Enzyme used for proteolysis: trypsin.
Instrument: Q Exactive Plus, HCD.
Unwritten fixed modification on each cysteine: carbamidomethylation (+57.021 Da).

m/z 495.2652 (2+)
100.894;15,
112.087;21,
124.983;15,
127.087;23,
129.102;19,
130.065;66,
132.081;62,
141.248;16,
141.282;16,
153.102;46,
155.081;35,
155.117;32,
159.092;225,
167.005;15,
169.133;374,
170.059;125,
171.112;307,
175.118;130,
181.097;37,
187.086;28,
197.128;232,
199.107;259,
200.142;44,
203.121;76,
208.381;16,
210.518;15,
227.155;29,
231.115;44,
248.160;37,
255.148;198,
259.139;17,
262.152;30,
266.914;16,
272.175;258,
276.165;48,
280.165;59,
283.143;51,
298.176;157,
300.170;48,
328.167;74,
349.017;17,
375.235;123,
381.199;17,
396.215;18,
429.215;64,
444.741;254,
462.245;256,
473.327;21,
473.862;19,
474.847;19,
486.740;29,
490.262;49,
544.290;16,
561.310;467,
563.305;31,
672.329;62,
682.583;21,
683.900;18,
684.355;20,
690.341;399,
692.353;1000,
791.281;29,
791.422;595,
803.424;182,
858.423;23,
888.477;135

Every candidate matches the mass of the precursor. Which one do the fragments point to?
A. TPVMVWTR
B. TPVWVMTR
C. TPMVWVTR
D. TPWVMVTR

Answer: A
Ion matches (b and y): 12 for A, 9 for B, 10 for C and 8 for D.

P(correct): 0.99
Peaks accounted for: 112.087 imm R-NH3; 159.092 imm W; 169.133 int. PV-CO; 171.112 a2; 175.118 y1; 181.097 b2-H2O; 197.128 int. PV; 199.107 b2; 203.121 int. VM-CO; 231.115 int. VM; 259.139 y2-NH3; 276.165 y2; 280.165 b3-H2O; 298.176 b3; 328.167 int. PVM; 396.215 y6^2+; 429.215 b4; 444.741 y7^2+; 462.245 y3; 544.290 y4-NH3; 561.310 y4; 692.353 y5; 791.422 y6; 888.477 y7
Probably mixed in: WLEADLSR, charge 2, m/z 495.25; its peaks: 262.152 y2; 300.170 b2; 375.235 y3; 490.262 y4; 690.341 y6; 803.424 y7